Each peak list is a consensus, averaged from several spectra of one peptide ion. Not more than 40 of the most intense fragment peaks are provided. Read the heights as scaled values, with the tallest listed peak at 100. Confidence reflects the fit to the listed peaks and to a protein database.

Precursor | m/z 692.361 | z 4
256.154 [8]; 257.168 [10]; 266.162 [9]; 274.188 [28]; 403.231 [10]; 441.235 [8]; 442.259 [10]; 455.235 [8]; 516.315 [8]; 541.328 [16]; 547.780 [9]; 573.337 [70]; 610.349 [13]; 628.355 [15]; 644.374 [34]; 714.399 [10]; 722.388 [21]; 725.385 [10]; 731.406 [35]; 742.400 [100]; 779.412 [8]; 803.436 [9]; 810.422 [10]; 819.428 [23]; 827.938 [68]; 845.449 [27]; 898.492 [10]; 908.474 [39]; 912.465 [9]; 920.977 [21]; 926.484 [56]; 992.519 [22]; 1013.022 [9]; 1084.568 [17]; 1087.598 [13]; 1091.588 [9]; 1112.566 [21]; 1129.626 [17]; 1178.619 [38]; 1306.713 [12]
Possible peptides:
1. RVWVSNPSWPNHKSVFNSAGLEVR (0.99)
Calculated monoisotopic mass: 2765.4150 Da | Matched intensity: 90% | Protein match: Aspartate aminotransferase (aspC, P00509) | Protein's organism: Escherichia coli | Stretches of unproven order: R1-W3, P7-S8, V23-R24
Annotation: 274.188 y2; 403.231 y3; 516.315 y4; 573.337 y5; 644.374 y6; 731.406 y7; 845.449 y8; 992.519 y9; 1091.588 y10; 1178.619 y11; 1306.713 y12; 722.388 y13²⁺; 779.412 y14²⁺; 827.938 y15²⁺; 920.977 y16²⁺; 1013.022 y18²⁺; 442.259 b3; 541.328 b4; 628.355 b5; 742.400 b6; 926.484 b8; 1112.566 b9; 819.428 y15-NH3²⁺; 912.465 y16-NH3²⁺; 610.349 b5-H2O; 908.474 b8-H2O; 455.235 b8-NH3²⁺; 547.780 b9-H2O²⁺; 714.399 a6; 898.492 a8; 1084.568 a9; 266.162 int HK

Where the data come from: The biological material was derived from Escherichia coli. Fragmented using HCD.